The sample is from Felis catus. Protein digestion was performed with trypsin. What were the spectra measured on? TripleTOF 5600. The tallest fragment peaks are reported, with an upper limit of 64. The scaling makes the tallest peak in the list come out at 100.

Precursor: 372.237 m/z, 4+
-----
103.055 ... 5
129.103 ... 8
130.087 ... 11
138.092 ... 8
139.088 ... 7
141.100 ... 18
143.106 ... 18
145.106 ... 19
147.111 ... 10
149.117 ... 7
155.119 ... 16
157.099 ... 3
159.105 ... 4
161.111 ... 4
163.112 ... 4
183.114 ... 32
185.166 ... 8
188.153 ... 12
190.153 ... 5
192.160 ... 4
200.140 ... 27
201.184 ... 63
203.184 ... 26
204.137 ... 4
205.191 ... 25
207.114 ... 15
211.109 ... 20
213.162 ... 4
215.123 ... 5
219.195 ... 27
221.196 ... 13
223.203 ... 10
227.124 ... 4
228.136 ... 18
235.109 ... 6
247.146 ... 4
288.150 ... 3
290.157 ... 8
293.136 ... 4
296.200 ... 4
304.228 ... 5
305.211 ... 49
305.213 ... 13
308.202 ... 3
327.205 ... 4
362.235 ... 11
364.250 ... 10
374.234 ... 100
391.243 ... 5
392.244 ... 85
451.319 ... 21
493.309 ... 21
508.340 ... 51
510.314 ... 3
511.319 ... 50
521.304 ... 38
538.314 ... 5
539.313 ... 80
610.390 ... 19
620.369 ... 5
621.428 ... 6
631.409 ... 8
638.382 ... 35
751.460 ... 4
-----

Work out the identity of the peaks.
ion	m/z
cleaved tag	305.21
internal VLN	327.21
a1	364.25
b1	392.24
y1	451.32
y2	508.34
a2	511.32
b2-H2O	521.30
b2	539.31
a3	610.39
b3-H2O	620.37
y3	621.43
b3	638.38
b4	751.46

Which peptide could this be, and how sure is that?
[iTRAQ8plex]-SFVLNLGK[iTRAQ8plex]
Confidence in the match: 99%

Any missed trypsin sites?
Missed sites: 0.

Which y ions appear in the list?
y1, y2 and y3.

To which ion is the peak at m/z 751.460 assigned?
Ion: b4. m/z: 751.460. Corresponds to the first 4 residues (SFVL), charge 1+.

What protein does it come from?
Galectin (LGALS1, A0ABI8A295), residues 95 to 102.